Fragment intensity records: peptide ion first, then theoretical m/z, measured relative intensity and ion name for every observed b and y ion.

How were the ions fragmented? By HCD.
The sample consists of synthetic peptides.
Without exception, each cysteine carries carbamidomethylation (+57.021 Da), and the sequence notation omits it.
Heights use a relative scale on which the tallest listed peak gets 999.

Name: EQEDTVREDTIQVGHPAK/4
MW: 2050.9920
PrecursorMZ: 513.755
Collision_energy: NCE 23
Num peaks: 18
147.113 38 y(1)
258.108 26 b(2)
304.679 29 y(6)++
315.203 145 y(3)
368.709 96 y(7)++
425.251 83 y(8)++
450.909 360 y(12)+++
475.775 107 y(9)++
483.932 252 y(13)+++
509.283 309 y(5)
517.614 374 y(14)+++
533.288 31 y(10)++
555.957 710 y(15)+++
597.809 80 y(11)++
598.971 999 y(16)+++
602.260 119 b(10)++
608.352 305 y(6)
736.410 284 y(7)

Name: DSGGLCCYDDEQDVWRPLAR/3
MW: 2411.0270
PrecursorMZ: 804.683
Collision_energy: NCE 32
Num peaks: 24
175.119 135 y(1)
203.066 77 b(2)
246.156 26 y(2)
260.088 44 b(3)
317.109 454 b(4)
399.740 28 y(6)++
430.193 150 b(5)
449.275 157 y(7)++
456.293 163 y(4)
506.788 38 y(8)++
570.817 131 y(9)++
590.224 32 b(6)
635.339 373 y(10)++
692.852 393 y(11)++
750.365 459 y(12)++
831.897 687 y(13)++
897.542 97 y(7)
911.912 869 y(14)++
991.928 999 y(15)++
1012.569 58 y(8)
1048.470 85 y(16)++
1076.981 96 y(17)++
1105.491 76 y(18)++
1140.627 25 y(9)

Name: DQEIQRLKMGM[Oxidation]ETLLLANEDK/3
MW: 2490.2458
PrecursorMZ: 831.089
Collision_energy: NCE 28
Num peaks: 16
147.113 776 y(1)
244.093 472 b(2)
262.140 492 y(2)
373.135 174 b(3)
505.225 174 y(4)
571.803 195 b(9)++
576.262 289 y(5)
689.346 362 y(6)
770.379 160 b(6)
802.430 999 y(7)
845.419 209 b(14)++
883.463 196 b(7)
958.503 197 b(16)++
1003.524 233 y(17)++
1016.562 238 y(9)
1060.066 202 y(18)++

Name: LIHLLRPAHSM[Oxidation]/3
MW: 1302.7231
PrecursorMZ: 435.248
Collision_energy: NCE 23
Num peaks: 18
166.053 31 y(1)
227.175 81 b(2)
253.085 68 y(2)
357.671 7 y(6)++
364.234 67 b(3)
373.755 45 b(6)++
457.800 5 b(8)++
470.755 149 y(8)++
477.318 14 b(4)
526.330 50 b(9)++
539.285 999 y(9)++
558.234 38 y(5)
569.846 23 b(10)++
595.827 156 y(10)++
714.335 6 y(6)
827.419 42 y(7)
914.593 8 b(8)
940.503 19 y(8)